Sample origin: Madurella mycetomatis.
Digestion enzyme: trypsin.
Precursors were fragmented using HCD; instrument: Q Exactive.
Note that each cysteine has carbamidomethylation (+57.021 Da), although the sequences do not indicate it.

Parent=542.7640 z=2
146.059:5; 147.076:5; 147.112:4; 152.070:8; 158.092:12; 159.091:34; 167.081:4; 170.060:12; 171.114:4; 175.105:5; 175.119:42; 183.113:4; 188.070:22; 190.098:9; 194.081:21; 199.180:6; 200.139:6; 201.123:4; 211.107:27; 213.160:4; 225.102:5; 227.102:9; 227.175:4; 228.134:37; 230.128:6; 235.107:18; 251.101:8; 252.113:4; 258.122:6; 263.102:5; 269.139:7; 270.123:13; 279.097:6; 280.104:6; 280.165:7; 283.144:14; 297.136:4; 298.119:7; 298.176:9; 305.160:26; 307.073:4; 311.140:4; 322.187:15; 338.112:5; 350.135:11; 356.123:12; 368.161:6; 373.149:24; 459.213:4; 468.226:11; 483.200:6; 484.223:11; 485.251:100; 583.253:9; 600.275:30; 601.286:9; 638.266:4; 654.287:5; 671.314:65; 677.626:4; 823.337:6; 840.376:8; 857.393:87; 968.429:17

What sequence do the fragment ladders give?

Converting the precursor at m/z 542.7640 (2+) to neutral mass gives 1083.513 Da.

The y series goes from the C-terminus, and its starting value is water plus a proton (19.018):
y1 175.119: +156.101 = R
y2 322.187: +147.068 = F
y ion 671.314: +349.127 = a gap that may be W + Y (this step gives no order)
y ion 857.393: +186.079 = W
Delta (MH+ - last y): 227.13 = a gap that may be A + R, or L/I + N, or Q + V (this step gives no order)

Reading from the N-terminal end, the b series starts at a proton (1.007):
b2 228.134: +227.127 = a gap that may be A + R, or L/I + N, or Q + V (this step gives no order)
b4 485.251: +257.117 = a gap that may be A + W, or E + Q (this step gives no order)
b5 600.275: +115.024 = D
MH+ less water exceeds the last b ion by 466.24, corresponding to an unread stretch

Joining the ladders at b 485.251 and y 671.314: 71.04 = A
Joining the ladders at b 600.275 and y 322.187: 163.07 = Y

Sequence with mass gaps: <gap 227.127>WADYFR.

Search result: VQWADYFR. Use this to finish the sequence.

- VQ: calculated 227.127, observed 227.127
The whole peptide comes to 1083.514 Da, against 1083.513 measured.

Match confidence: confident
Assignments: b4 (485.251) | y6 (857.393) | y5 (671.314) | y1 (175.119) | b2 (228.134) | imm W (159.091) | b5 (600.275) | b2-NH3 (211.107) | y2-NH3 (305.160) | WAD internal (373.149) | y7-NH3 (968.429) | y2 (322.187) | YF-CO internal (283.144) | y1-NH3 (158.092) | y7-H2O^2+ (484.223) | b4-NH3 (468.226) | ADY internal (350.135) | b5-NH3 (583.253) | DY-CO internal (251.101) | a2 (200.139) | WA internal (258.122) | WA-CO internal (230.128) | DY internal (279.097) | y5-NH3 (654.287) | YF internal (311.140)